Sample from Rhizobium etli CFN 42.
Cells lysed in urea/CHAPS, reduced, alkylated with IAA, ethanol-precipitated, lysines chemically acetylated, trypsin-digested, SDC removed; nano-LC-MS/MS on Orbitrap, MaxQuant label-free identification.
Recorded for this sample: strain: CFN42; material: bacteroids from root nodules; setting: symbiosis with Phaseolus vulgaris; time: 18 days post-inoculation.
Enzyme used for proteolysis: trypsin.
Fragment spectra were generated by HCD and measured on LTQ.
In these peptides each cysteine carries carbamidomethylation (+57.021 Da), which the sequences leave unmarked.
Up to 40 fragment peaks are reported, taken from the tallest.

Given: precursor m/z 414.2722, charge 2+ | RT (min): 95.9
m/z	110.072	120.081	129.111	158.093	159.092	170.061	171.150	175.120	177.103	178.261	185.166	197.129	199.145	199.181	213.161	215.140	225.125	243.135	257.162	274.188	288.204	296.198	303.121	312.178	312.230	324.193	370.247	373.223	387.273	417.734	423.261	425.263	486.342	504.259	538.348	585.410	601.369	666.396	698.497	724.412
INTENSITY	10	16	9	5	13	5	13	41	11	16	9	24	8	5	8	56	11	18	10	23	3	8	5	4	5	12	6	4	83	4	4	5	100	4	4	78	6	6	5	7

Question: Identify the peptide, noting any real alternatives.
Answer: ELVVLVR (confident)

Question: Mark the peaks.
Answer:
ion	m/z
y1-NH3	158.093
int(VV-CO)	171.150
y1	175.120
int(LV-CO)	185.166
int(VV)	199.145
int(LV)	213.161
a2	215.140
b2-H2O	225.125
b2	243.135
y2-NH3	257.162
y2	274.188
int(LVV)	312.230
b3-H2O	324.193
y3-NH3	370.247
y3	387.273
b4-H2O	423.261
y4	486.342
y5	585.410
y6	698.497